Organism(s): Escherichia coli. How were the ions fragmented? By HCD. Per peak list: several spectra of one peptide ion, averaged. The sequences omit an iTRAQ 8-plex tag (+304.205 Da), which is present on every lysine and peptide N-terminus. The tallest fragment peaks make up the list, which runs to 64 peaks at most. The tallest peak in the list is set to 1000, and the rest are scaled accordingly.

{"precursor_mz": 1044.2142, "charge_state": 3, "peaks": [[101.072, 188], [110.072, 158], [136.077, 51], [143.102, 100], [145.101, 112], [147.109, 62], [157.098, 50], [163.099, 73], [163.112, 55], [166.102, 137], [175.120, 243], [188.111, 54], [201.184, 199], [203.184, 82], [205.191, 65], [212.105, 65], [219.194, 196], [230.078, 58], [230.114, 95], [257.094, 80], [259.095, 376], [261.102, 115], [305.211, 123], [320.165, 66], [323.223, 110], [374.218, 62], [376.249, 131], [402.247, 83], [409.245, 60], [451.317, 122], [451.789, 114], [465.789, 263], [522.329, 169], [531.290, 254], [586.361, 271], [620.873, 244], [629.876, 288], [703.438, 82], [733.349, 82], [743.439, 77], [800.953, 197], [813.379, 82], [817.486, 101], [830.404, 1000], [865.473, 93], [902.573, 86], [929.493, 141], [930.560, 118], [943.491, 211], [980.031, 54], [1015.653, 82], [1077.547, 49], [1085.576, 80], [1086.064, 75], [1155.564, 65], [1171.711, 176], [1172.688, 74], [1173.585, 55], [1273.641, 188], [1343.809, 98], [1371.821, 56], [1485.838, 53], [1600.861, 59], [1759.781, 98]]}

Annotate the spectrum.
y_7 830.40
b_8++ 629.88
b_7++ 586.36
b_5++ 465.79
y_4 531.29
b_8-H2O++ 620.87
y_1 175.12
y_8 943.49
b_11++ 800.95
y_11 1273.64
immonium Q 101.07
b_7 1171.71
b_6++ 522.33
b_13++ 929.49
cleaved tag 305.21
b_5 930.56
b_4 817.49
int QT 230.11
b_12++ 865.47
a_5 902.57
y_3 402.25
y_6 733.35
b_3 703.44
y_7-NH3 813.38
b_16-H2O++ 1085.58
b_10++ 743.44
b_16-NH3++ 1086.06
y_10-NH3 1155.56
int QT-H2O 212.11
b_4++ 409.25
int ND 230.08
b_9 1371.82
b_14++ 980.03

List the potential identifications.
1) RLENLLQSINDEQTQTLPSDELNR | 99%